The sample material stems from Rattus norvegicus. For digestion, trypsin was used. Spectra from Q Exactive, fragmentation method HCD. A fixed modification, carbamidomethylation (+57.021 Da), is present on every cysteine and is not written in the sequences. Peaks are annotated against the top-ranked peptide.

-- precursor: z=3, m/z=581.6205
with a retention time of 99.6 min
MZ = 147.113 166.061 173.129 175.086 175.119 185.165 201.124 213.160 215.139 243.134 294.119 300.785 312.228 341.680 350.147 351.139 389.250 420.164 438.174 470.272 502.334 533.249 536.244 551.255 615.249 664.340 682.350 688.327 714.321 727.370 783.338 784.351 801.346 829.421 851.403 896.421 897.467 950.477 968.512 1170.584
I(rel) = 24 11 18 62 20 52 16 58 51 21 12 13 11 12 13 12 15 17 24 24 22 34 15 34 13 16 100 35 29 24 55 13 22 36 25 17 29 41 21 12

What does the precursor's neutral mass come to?
Neutral mass = 3 × (m/z − 1.00728) = 1741.840 Da.

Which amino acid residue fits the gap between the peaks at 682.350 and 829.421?
The spacing comes out at 147.071. That corresponds to phenylalanine (F), residue mass 147.068.

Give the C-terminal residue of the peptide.
The residue is lysine (K).

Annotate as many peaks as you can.
y1	147.11
y4	470.27
y6	682.35
y6(2+)	341.68
y7	829.42
b1	166.06
b2	294.12
b3	351.14
b4	438.17
b5	551.26
b6	714.32
b7	801.35
y6-H2O	664.34
b4-H2O	420.16
b5-H2O	533.25
b7-H2O	783.34
b8-H2O	896.42
int(SL-CO)	173.13
int(SL)	201.12
int(PDH)	350.15
int(PDHSV)	536.24

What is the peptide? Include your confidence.
(fo)-HQGSLYSLFPDHSVK (probable)

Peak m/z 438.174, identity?
Assignment for m/z 438.174: b4, i.e. the first 4 residues (HQGS), charge 1+.

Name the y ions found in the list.
y1, y4, y6 and y7.

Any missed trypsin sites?
No missed sites.